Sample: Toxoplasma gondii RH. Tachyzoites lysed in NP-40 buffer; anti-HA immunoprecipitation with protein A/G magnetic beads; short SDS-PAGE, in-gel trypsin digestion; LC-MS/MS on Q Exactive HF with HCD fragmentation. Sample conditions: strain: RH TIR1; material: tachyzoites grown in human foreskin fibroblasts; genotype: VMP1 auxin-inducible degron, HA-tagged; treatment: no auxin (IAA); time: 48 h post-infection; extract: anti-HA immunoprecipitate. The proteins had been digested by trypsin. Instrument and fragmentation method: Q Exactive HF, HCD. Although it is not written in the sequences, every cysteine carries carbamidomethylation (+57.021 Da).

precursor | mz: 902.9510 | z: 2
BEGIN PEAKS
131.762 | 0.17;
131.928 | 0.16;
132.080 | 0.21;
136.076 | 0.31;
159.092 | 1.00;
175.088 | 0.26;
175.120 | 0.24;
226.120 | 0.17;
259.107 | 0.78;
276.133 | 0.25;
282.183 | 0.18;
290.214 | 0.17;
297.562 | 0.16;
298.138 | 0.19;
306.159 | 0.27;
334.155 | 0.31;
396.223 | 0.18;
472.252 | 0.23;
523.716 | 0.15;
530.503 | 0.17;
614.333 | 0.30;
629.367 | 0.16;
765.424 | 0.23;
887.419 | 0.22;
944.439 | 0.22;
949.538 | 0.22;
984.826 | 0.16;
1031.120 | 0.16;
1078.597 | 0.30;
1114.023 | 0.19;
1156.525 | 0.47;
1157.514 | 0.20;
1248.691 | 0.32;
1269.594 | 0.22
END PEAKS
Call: FPQVAATGDGPDIIFWA
ID confidence: 0.90
Theoretical neutral mass: 1803.8832 Da | Precursor error: +2.4 ppm | Matched intensity: 31% | Cleavages seen: 6 of 16 | Protein: Maltose/maltodextrin-binding periplasmic protein (malE, P0AEX9) | Taxon: Escherichia coli | Peptide ends: one end was not made by the enzyme
Fragment assignments:
159.09 W immonium
276.13 y2+
396.22 int PQVA
472.25 b4+
887.42 b9+
944.44 b10+
1156.53 b12+
1269.59 b13+